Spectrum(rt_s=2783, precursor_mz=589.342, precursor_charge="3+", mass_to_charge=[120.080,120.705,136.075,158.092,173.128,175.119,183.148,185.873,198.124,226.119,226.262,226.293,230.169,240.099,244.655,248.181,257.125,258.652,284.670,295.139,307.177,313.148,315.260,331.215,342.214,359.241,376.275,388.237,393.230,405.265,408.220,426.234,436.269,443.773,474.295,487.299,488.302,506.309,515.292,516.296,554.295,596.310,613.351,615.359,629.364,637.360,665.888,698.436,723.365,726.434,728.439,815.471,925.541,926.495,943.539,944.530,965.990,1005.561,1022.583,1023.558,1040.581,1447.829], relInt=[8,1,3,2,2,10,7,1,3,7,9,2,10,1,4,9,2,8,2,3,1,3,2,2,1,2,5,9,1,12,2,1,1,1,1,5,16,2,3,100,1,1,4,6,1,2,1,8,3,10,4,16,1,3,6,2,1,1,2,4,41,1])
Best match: (tmt)-TGQPLPQSIQQALR, probability 0.99
Molecular formula: C74[13C]4H133N22[15N]O23; Share of listed intensity explained: 73%; Bonds covered: 12 of 13; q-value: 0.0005; Protein match: StAR-related lipid transfer protein 13 (STARD13, Q9Y3M8); Precursor neutral mass: 1765.004 Da
Interpreted peaks: 516.30 b(3) | 1040.58 y(9) | 488.30 a(3) | 815.47 y(7) | 726.43 b(5) | 230.17 intact tag | 175.12 y(1) | 388.24 b(2) | 698.44 a(5) | 226.12 int QP | 943.54 y(8) | 615.36 y(5) | 487.30 y(4) | 613.35 b(4) | 728.44 y(6) | 1023.56 y(9)-NH3 | 313.15 int PQS | 198.12 int QP-CO | 926.50 y(8)-NH3 | 295.14 int PQS-H2O | 331.22 b(1) | 257.13 int QQ | 158.09 y(1)-NH3 | 359.24 y(3) | 1022.58 y(9)-H2O | 426.23 int LPQS | 554.30 int PQSIQ | 342.21 y(3)-NH3

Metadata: The sample originates from Homo sapiens. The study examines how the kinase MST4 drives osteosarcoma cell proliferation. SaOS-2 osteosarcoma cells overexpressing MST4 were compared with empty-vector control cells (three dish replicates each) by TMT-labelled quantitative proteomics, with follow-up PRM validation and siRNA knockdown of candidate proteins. Recorded for this sample: strain: SaOS-2; material: osteosarcoma cells; tmt mix: MST4 overexpression and empty vector control, three replicates each. The proteins had been digested by trypsin. MS/MS on Orbitrap Fusion, fragmentation by HCD.